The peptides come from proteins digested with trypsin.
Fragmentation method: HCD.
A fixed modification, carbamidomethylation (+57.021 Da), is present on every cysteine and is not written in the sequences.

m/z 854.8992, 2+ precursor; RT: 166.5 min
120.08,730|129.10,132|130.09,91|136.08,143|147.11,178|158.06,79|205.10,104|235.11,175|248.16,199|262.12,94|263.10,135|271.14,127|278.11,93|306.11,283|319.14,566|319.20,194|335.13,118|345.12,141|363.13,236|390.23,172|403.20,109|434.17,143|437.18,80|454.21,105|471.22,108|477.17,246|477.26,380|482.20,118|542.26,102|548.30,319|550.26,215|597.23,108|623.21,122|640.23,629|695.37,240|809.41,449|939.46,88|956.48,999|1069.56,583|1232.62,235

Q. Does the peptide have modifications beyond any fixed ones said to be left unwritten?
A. Yes; carbamylation on the N-terminus.

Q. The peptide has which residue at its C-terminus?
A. K, lysine.

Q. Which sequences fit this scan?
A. [Carbamyl]-DFGNYLFNFASAATK
Chance of being right: 99%

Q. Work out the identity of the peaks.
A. imm. F (120.08), y1-H2O (129.10), y1-NH3 (130.09), imm. Y (136.08), y1 (147.11), internal-FG (205.10), y2 (248.16), internal-FN (262.12), a2 (278.11), b2 (306.11), internal-FGN (319.14), y3 (319.20), a3 (335.13), b3-H2O (345.12), b3 (363.13), y4 (390.23), b4 (477.17), y5 (477.26), internal-FGNY (482.20), y6 (548.30), b5-NH3 (623.21), b5 (640.23), y7 (695.37), y8 (809.41), y9-NH3 (939.46), y9 (956.48), y10 (1069.56), y11 (1232.62)

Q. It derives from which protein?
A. Synapse-associated protein 1 (SYAP1, Q96A49), residues 56 to 70.

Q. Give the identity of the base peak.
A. The peak at m/z 956.48 is y9: the last 9 residues (FNFASAATK), charge 1+.

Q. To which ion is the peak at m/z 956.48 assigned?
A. m/z: 956.48 | Ion: y9 | Description: the last 9 residues (FNFASAATK), charge 1+

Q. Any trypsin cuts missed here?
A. No.